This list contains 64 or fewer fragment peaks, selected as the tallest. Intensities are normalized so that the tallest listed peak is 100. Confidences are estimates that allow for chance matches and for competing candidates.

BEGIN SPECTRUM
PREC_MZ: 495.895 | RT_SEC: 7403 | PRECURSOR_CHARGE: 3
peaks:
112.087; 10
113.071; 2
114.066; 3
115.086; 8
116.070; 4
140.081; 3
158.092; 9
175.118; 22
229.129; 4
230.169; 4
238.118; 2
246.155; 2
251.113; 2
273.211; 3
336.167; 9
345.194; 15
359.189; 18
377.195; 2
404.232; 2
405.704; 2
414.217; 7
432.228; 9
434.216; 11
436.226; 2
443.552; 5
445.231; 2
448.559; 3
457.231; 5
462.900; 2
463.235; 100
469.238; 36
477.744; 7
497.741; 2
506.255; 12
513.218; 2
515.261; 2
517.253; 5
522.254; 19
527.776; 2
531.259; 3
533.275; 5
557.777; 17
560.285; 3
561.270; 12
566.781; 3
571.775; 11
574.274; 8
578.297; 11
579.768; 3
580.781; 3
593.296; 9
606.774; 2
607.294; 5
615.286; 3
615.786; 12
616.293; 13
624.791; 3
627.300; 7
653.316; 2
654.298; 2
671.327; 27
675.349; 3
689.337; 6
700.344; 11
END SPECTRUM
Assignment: [TMT6plex]-DSERPGT[Phospho]GMAR
ID confidence: 99%
Modifications: a TMT 6/10/11-plex tag on the N-terminus and phosphorylation on T7
Calculated mass: 1484.6646 Da
Matched intensity: 64%
Cleavages seen: 9 of 10
Source protein: EF-hand domain-containing protein (CHLRE_12g505250v5, A8IJV3)
Protein positions: 220-230
Organism: Chlamydomonas reinhardtii
Observed mass: 1484.663 Da
Residues whose order the peaks leave open: P5-G6
Peak identities: 112.087 imm R-NH3; 158.092 y1-NH3; 175.118 y1; 229.129 y2-NH3; 230.169 intact tag; 246.155 y2; 336.167 y7-H3PO4^2+; 345.194 b1; 359.189 b4^2+; 377.195 y3; 404.232 a2; 414.217 b2-H2O; 432.228 b2; 434.216 y4; 436.226 b6^2+; 463.235 p-H3PO4^3+; 477.744 b7-H3PO4^2+; 506.255 b8-H3PO4^2+; 517.253 y5-H3PO4; 522.254 y10-H3PO4^2+; 533.275 a3; 561.270 b3; 571.775 b9-H3PO4^2+; 574.274 y6-H3PO4; 607.294 b10-H3PO4^2+; 671.327 y7-H3PO4; 700.344 b4-NH3

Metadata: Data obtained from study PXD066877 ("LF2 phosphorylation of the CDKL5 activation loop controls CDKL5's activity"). The sample derives from Chlamydomonas reinhardtii. Sample details: method: TMT 6-plex, Q Exactive Plus. Cleaved with trypsin. Fragment ions were generated by HCD.